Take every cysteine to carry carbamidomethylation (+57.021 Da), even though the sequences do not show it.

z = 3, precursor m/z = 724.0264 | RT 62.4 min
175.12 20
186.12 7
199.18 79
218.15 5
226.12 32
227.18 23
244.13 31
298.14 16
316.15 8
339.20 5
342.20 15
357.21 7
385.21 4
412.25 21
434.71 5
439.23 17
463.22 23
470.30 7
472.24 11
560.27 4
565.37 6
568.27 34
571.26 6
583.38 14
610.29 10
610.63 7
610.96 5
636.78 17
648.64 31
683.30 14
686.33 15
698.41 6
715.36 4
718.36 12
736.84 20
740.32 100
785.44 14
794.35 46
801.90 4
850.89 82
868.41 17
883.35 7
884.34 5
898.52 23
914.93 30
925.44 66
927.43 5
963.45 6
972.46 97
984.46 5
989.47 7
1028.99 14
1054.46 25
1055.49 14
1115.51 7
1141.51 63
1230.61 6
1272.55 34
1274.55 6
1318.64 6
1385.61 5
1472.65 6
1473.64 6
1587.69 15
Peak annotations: 175.12 = y1, 186.12 = int(GK), 199.18 = a2, 227.18 = b2, 244.13 = int(DK), 298.14 = int(LDS-H2O), 316.15 = int(LDS), 342.20 = b3, 357.21 = int(IDK), 434.71 = y7^2, 439.23 = y3, 463.22 = y8^2, 470.30 = b4, 472.24 = int(DKLD), 565.37 = b5-H2O, 568.27 = y4, 571.26 = y10^2, 583.38 = b5, 610.29 = y16^3, 636.78 = y11^2, 648.64 = y17^3, 683.30 = y5, 686.33 = y18^3, 698.41 = b6, 718.36 = parent-NH3^3, 736.84 = y13^2, 740.32 = y6, 785.44 = b7, 794.35 = y14^2, 801.90 = b15^2, 850.89 = y15^2, 868.41 = y7, 898.52 = b8, 914.93 = y16^2, 925.44 = y8, 963.45 = y17-H2O^2, 972.46 = y17^2, 989.47 = b18-H2O^2, 1028.99 = y18^2, 1054.46 = y9, 1141.51 = y10, 1272.55 = y11, 1385.61 = y12, 1472.65 = y13, 1473.64 = y13+i, 1587.69 = y14
Candidates, best first: {"LIDKLDSLMSEGKGDETYR": 0.99}
PTMs: none; Mass error: -2.3 ppm; From protein: Dedicator of cytokinesis protein 4 (DOCK4, Q8N1I0); Position in protein: 1110-1128; Protein's organism: Homo sapiens; Measured neutral mass: 2169.057 Da; Order taken from the database: T17-Y18

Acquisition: The sample originates from Homo sapiens. Experimental condition: material: cells; genotype: EGFR S1039A; treatment: EGF; extract: EGFR immunoprecipitate; method: AP-MS, Q Exactive. Proteins were cut into peptides with trypsin. Fragmentation method: HCD.